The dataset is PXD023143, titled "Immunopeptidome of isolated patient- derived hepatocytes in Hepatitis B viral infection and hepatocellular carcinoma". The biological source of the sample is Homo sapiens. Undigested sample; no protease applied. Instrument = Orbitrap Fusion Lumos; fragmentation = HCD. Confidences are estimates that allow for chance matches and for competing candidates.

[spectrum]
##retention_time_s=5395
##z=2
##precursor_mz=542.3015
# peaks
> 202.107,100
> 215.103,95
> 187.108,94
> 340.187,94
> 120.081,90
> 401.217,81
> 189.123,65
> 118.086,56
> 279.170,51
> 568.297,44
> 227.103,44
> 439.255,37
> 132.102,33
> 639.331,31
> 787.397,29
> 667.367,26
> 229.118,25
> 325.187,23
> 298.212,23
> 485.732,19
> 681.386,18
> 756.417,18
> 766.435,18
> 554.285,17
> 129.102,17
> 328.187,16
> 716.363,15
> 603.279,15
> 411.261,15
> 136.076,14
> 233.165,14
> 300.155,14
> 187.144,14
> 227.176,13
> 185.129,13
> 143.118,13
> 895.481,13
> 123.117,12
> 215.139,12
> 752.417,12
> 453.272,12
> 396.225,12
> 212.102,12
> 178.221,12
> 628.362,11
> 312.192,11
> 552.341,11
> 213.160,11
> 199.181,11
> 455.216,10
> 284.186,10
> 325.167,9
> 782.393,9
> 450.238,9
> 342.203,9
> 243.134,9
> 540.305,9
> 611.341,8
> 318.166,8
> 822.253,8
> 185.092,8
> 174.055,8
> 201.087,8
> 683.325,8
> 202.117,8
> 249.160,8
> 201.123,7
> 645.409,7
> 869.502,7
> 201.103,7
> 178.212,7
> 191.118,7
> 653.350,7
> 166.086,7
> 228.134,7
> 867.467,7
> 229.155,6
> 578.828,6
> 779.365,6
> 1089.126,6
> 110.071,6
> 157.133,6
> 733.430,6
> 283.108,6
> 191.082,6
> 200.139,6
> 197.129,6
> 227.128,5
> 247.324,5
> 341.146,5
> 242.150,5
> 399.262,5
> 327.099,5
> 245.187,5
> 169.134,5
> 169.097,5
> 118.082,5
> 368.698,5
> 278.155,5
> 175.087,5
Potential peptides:
1. DVLPEIVEAV | secure
Modifications: none
Chemical formula: C49H82N10O17
Calculated monoisotopic mass: 1082.5859 Da
Matched intensity: 37%
Cleavages seen: 7 of 9
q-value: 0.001
Organism: Homo sapiens
Peaks accounted for: {"118.086": "y(1)", "189.123": "y(2)", "318.166": "y(3)", "756.417": "y(7)", "869.502": "y(8)", "215.103": "b(2)", "328.187": "b(3)", "554.285": "b(5)", "667.367": "b(6)", "766.435": "b(7)", "895.481": "b(8)", "300.155": "y(3)-H2O", "187.108": "a(2)", "340.187": "int LPE", "342.203": "int EIV", "439.255": "int VLPE", "453.272": "int LPEI", "568.297": "int PEIVE", "639.331": "int PEIVEA"}